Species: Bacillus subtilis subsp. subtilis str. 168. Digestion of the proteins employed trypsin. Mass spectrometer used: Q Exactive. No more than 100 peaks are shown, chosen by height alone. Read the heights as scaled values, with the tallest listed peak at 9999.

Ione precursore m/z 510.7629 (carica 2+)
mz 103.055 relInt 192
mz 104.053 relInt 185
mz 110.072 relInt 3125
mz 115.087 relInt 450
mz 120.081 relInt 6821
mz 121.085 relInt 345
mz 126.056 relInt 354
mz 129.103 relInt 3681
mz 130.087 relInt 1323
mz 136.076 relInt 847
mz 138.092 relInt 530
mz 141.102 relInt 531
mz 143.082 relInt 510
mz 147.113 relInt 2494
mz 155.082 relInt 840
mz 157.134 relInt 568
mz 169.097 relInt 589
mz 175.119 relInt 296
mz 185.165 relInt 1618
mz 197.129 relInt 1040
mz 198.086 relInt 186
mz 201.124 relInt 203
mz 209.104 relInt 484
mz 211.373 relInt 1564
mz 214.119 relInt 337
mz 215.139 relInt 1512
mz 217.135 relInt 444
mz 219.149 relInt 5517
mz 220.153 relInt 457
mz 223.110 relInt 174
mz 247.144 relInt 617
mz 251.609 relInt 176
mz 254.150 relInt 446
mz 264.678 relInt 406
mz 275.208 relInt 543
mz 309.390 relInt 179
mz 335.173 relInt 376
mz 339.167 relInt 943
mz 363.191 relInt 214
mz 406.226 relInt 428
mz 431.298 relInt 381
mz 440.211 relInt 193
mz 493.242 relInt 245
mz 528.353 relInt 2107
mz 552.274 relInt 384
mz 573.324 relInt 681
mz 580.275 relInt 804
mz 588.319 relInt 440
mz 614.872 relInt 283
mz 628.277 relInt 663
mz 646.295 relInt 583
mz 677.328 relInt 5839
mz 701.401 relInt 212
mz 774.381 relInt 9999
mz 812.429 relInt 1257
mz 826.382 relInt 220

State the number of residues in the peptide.
10 residues long.

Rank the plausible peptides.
{"VFPPSSAGMK": "confident"}

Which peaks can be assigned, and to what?
104.053 -> imm(M); 120.081 -> imm(F); 121.085 -> imm(F) isotope; 129.103 -> y1-H2O; 130.087 -> y1-NH3; 147.113 -> y1; 219.149 -> a2; 220.153 -> a2 isotope; 247.144 -> b2; 335.173 -> y3; 339.167 -> y7^2; 440.211 -> internal PPSSA; 493.242 -> y5; 580.275 -> y6; 677.328 -> y7; 774.381 -> y8